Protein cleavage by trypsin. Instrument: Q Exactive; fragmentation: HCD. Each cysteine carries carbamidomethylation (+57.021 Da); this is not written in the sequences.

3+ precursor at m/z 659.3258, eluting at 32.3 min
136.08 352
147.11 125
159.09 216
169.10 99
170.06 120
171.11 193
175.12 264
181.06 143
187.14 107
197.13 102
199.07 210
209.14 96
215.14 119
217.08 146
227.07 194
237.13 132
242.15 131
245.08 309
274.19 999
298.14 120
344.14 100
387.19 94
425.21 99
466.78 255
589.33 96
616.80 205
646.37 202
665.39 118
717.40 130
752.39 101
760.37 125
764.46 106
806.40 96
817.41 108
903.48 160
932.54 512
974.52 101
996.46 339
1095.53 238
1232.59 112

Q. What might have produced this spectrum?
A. EDVLTSVHVDEYSLDVR 0.99

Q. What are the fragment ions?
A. imm Y = 136.08, y(1) = 175.12, LT-CO internal = 187.14, LT-H2O internal = 197.13, VH-CO internal = 209.14, LT internal = 215.14, a(2) = 217.08, b(2)-H2O = 227.07, VH internal = 237.13, b(2) = 245.08, y(2) = 274.19, b(3) = 344.14, TSVH internal = 425.21, y(5) = 589.33, y(10)^2 = 616.80, y(6) = 752.39, y(13)^2 = 760.37, y(8) = 996.46, b(10) = 1095.53, y(10) = 1232.59